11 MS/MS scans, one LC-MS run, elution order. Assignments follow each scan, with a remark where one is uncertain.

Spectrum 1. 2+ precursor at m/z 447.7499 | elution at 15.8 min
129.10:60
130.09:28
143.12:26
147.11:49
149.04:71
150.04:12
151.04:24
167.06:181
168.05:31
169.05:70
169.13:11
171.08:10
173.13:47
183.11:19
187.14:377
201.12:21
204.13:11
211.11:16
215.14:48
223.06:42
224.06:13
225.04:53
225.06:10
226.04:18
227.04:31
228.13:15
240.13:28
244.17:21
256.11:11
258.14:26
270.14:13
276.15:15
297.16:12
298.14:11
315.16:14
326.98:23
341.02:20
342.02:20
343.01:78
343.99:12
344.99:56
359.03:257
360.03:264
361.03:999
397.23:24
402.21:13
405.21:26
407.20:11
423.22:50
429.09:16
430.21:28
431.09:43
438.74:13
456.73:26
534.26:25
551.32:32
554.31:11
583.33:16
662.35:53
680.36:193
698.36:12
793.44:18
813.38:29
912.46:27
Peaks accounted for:
129.10 y1-H2O
130.09 y1-NH3
147.11 y1
187.14 a2
215.14 b2
258.14 y2-H2O
276.15 y2
397.23 y6++
405.21 y3-H2O
423.22 y3
438.74 p-H2O++
534.26 internal-EKFE
551.32 y4
662.35 y5-H2O
680.36 y5
793.44 y6
Assignment: TLEKFEK
Match confidence: low, 50%
Not ruled out: TIEKFEK (low, 50%)
The I/L forms fit the peaks equally well.

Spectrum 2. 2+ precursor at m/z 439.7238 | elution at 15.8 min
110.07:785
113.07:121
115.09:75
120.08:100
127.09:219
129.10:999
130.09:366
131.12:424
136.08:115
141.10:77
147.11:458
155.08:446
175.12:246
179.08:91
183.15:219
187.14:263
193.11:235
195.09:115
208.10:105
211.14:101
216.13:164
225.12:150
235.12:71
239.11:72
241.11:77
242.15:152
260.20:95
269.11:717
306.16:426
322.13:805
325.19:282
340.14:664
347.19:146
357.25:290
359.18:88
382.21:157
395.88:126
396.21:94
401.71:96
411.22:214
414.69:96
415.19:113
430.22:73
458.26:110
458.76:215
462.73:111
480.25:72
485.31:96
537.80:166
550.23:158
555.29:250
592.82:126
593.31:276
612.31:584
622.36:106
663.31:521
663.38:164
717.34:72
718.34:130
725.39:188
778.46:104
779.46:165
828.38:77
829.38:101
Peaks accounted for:
175.12 y1
216.13 b2
306.16 y2
396.21 y6++
458.26 b4
550.23 y4
663.31 y5
Assignment: SKLEDMR
Match confidence: fairly high, 90%
Likely interfering peptide: LQGTHGVHGAPLK, 3+, precursor 438.91. Ions: y1 147.11, b2 242.15, y2 260.20, y3 357.25, y5 485.31, y6 622.36, y8 778.46

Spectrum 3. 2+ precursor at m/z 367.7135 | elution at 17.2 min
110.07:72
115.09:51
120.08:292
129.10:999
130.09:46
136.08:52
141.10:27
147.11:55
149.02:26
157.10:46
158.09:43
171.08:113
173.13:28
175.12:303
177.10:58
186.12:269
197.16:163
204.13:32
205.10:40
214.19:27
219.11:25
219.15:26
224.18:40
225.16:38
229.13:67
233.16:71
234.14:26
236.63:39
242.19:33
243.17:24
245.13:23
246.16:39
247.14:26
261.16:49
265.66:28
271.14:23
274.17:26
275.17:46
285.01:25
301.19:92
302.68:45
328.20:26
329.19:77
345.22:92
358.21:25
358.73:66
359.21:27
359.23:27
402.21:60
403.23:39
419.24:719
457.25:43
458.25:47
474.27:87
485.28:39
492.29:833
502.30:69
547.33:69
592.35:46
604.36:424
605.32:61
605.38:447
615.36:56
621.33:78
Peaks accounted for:
120.08 Imm-F
129.10 y1-H2O
130.09 y1-NH3
147.11 y1
186.12 y2-H2O
204.13 y2
233.16 a2
261.16 b2
275.17 y3
403.23 y4
474.27 y5
621.33 y6
Assignment: IFAQAGK
Match confidence: fairly high, 90%

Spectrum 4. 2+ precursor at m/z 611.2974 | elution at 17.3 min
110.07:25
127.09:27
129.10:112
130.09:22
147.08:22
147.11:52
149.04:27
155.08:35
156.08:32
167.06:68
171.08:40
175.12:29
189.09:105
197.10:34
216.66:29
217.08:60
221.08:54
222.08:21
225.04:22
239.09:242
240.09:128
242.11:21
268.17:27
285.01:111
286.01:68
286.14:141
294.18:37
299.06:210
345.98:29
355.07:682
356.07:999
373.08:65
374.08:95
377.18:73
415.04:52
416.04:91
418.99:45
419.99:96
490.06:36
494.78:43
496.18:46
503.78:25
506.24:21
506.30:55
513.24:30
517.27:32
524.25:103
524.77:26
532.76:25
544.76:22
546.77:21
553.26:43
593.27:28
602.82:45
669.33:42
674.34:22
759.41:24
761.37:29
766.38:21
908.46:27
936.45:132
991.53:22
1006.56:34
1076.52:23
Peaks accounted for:
175.12 y1
189.09 a2
217.08 b2
517.27 y4
524.25 b8++
759.41 y5
Assignment: DTM[+15.9949]VK[+114.0429]LNDR
Match confidence: fairly high, 90%

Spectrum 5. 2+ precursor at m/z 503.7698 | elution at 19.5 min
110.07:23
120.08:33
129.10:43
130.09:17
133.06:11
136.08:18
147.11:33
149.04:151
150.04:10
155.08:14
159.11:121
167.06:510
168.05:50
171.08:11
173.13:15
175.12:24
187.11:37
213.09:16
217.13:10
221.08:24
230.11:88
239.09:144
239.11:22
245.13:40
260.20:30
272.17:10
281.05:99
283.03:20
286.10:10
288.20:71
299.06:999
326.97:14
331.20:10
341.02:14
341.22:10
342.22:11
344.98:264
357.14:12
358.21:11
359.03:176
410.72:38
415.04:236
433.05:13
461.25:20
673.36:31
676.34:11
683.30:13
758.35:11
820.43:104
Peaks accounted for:
120.08 Imm-F
129.10 y1-H2O
130.09 y1-NH3
147.11 y1
159.11 a2
187.11 b2
331.20 y3
410.72 y7++
673.36 y6
676.34 b6
820.43 y7
Assignment: SVFGREPSK
Match confidence: fairly high, 90%

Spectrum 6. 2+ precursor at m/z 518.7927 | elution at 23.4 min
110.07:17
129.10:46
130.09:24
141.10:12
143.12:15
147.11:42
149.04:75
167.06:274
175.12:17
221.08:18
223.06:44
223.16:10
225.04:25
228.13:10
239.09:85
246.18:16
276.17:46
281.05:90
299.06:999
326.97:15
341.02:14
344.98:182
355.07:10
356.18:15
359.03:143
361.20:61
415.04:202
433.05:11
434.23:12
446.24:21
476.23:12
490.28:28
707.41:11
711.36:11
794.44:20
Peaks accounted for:
129.10 y1-H2O
130.09 y1-NH3
147.11 y1
246.18 y2
707.41 y6
794.44 y7
Assignment: K[+114.0429]SNSFLVK
Match confidence: fairly high, 90%

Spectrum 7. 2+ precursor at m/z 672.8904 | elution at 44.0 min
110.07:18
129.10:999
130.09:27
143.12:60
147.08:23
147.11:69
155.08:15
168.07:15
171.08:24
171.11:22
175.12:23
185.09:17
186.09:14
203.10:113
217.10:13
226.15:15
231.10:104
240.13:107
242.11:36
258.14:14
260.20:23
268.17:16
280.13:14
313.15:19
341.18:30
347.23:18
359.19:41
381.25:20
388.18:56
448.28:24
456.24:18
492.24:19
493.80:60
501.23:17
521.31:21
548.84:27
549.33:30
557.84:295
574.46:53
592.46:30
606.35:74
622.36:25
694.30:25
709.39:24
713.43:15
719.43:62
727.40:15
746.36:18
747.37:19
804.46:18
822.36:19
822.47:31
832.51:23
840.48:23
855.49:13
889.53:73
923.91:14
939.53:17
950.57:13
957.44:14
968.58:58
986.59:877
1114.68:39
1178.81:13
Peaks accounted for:
129.10 y1-H2O
130.09 y1-NH3
143.12 internal-GL-CO
147.11 y1
155.08 internal-PG
171.11 internal-GL
203.10 a2
226.15 internal-KP
231.10 b2
240.13 internal-EK-H2O
258.14 internal-EK
260.20 y2
268.17 internal-PGL
341.18 b3-H2O
347.23 y3
359.19 b3
381.25 internal-PGLL
448.28 y4
456.24 b4
493.80 y10++
548.84 y11-H2O++
549.33 y5
557.84 y11++
606.35 y6
719.43 y7
832.51 y8
889.53 y9
968.58 y10-H2O
986.59 y10
1114.68 y11
Assignment: TEKPGLLGTTSIK
Match confidence: high, 99%

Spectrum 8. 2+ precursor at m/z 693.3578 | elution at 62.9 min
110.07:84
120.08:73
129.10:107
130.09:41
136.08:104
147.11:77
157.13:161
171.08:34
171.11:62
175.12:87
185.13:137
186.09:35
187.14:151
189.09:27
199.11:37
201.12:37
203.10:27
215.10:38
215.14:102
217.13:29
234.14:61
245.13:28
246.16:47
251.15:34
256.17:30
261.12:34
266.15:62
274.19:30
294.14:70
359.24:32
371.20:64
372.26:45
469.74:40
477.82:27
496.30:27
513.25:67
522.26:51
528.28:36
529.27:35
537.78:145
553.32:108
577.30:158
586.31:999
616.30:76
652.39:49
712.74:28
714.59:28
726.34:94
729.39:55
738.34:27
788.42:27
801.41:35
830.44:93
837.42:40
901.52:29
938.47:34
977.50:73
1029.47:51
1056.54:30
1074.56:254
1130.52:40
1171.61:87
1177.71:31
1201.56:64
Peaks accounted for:
110.07 Imm-H
120.08 Imm-F
129.10 y1-H2O
130.09 y1-NH3
147.11 y1
171.11 internal-TP-CO
187.14 internal-TL-CO
199.11 internal-TP
201.12 internal-LS
215.10 b2
215.14 internal-TL
217.13 internal-PF-CO
234.14 y2
245.13 internal-PF
294.14 b3-H2O
371.20 y3
529.27 y5
537.78 y10++
577.30 y11-H2O++
586.31 y11++
616.30 y6
729.39 y7
830.44 y8
977.50 y9
1056.54 y10-H2O
1074.56 y10
1171.61 y11
Assignment: [+42.0106]-ATPPFTLSSAHSK
Match confidence: high, 99%

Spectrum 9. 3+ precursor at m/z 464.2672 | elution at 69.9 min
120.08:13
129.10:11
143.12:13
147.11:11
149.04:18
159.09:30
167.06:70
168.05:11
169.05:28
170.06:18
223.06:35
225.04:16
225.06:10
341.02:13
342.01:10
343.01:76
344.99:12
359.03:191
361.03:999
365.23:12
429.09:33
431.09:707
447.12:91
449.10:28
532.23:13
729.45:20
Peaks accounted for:
129.10 y1-H2O
147.11 y1
159.09 Imm-W
365.23 y7++
532.23 b4-NH3
729.45 y7
Assignment: WPQHLPTAVTIK
Match confidence: low, 60%
Not ruled out: other (low, 40%)

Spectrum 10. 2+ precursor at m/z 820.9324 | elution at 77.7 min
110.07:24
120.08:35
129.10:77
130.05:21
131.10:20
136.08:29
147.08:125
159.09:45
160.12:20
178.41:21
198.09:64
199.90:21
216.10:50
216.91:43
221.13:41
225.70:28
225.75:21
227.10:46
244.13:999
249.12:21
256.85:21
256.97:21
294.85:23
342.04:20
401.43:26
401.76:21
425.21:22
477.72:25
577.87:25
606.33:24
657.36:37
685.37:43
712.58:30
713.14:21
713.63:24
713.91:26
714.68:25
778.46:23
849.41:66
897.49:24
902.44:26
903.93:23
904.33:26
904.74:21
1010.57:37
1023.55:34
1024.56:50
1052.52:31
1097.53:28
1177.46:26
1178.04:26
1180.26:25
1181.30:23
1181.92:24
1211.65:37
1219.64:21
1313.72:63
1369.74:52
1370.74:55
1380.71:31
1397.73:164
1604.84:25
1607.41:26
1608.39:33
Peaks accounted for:
110.07 Imm-H
120.08 Imm-F
130.05 y1-NH3
147.08 y1
159.09 Imm-W
227.10 y2-NH3
244.13 y2
606.33 b12++
897.49 b8
1010.57 b9
1211.65 b12
1369.74 a13
1370.74 a13 isotope
1380.71 b13-NH3
1397.73 b13
Assignment: KIGFSVHQIGSGWPQ
Match confidence: fairly high, 90%

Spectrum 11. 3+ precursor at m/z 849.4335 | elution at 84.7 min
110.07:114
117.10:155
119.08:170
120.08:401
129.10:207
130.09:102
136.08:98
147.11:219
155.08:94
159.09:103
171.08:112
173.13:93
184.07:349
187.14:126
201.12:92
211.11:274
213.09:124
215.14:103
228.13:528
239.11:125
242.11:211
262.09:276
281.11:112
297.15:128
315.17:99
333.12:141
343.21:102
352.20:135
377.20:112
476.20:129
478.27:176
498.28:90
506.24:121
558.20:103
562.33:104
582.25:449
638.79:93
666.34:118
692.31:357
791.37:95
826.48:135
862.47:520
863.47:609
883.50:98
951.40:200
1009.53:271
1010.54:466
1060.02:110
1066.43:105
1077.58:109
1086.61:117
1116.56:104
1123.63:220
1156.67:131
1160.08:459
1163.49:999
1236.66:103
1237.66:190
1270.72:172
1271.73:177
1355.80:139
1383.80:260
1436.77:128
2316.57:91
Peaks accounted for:
120.08 Imm-F
129.10 y1-H2O
130.09 y1-NH3
147.11 y1
173.13 internal-SL-CO
201.12 internal-SL
211.11 b2-NH3
213.09 internal-PD
228.13 b2
297.15 b3-H2O
315.17 b3
377.20 y3
506.24 y4
562.33 b10++
582.25 y10++
638.79 y11++
692.31 y6
791.37 y7
826.48 b7
951.40 y8
1060.02 y18++
1066.43 y9
1116.56 y19++
1160.08 y20++
1163.49 y10
1270.72 b11
1271.73 b11 isotope
1355.80 a12
1383.80 b12
Assignment: VQSLLERPVTFLPDC[+57.0215]VGEETEK
Match confidence: high, 99%

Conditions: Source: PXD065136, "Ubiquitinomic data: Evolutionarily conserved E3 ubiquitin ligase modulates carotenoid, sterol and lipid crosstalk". The sample was sourced from Phaffia rhodozyma. Experimental condition: strain: CBS 6938; material: cells; time: 12 h culture; extract: K-ε-GG ubiquitin remnant peptide enrichment. Proteins were digested with trypsin. Mass spectrometer: Q Exactive HF-X. Fragmentation method: HCD.